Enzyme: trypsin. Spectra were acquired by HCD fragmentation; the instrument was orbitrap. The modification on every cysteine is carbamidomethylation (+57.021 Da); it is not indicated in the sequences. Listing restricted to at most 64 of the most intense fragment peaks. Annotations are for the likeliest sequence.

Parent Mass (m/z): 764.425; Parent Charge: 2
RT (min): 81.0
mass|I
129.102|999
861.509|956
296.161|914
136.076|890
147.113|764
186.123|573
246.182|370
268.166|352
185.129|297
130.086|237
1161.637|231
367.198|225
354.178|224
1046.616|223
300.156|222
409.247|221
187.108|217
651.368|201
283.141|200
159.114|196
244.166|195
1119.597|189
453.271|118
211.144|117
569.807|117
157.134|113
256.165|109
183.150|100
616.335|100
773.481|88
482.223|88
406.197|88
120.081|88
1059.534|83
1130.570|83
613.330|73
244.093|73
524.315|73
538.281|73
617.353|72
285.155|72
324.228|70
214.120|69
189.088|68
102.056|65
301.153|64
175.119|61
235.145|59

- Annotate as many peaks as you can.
  y1 +K	147.11
y2 +V	246.18
y3 +Y	409.25
y4 +E	538.28
y5 +L	651.37
y7 +PI	861.51
y9 +GK	1046.62
y10 +D	1161.64
b3 +[Gln->pyro-Glu]-QAI	296.16
b4 +A	367.20
b5 +D	482.22
b11	1119.60
y1-H2O	129.10
y1-NH3	130.09
a3	268.17
int AI-CO	157.13
int PI-CO	183.15
int AI	185.13
int GK	186.12
int PI	211.14
int ADG	244.09
int AIA	256.17
int IAD	300.16
int DGK	301.15
int PIL	324.23
int LEY	406.20
int PILE	453.27
int PILEY	616.34
E immonium	102.06
Y immonium	136.08

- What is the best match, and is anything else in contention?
  [Gln->pyro-Glu]-QAIADGKPILEYVK
Conf.: secure, 99%

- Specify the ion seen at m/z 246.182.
  m/z 246.182 is due to y2, that is, the last 2 residues (VK), charge 1+.

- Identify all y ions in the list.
  y1, y2, y3, y4, y5, y7, y9 and y10.